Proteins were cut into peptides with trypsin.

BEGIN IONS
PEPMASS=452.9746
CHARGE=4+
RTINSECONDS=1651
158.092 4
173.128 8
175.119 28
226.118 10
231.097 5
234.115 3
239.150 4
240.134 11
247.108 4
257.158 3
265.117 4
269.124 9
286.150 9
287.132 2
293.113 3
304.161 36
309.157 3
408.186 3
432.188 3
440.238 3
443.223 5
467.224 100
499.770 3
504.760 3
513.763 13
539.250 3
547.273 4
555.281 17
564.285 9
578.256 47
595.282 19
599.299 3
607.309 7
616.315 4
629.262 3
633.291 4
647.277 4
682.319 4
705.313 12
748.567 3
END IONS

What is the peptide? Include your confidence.
1. KQGEKPQTETSQYER, 99%

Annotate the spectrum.
158.092 (y1-NH3) | 175.119 (y1) | 226.118 (int(PQ)) | 231.097 (int(TE)) | 234.115 (y3^2+) | 239.150 (b2-H2O) | 240.134 (b2-NH3) | 257.158 (b2) | 265.117 (int(YE-CO)) | 286.150 (y2-H2O) | 287.132 (y2-NH3) | 293.113 (int(YE)) | 304.161 (y2) | 440.238 (b8-H2O^2+) | 443.223 (b4) | 467.224 (y3) | 504.760 (b9-H2O^2+) | 513.763 (b9^2+) | 555.281 (b10-H2O^2+) | 564.285 (b10^2+) | 578.256 (y4-NH3) | 595.282 (y4) | 682.319 (y5)

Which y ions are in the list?
y1, y2, y3, y4 and y5.

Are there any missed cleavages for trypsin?
The count is 1, after K1.

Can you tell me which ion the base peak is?
m/z 467.224: y3, the last 3 residues (YER), charge 1+.

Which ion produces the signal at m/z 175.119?
The peak at m/z 175.119 is y1: the last residue (R), charge 1+.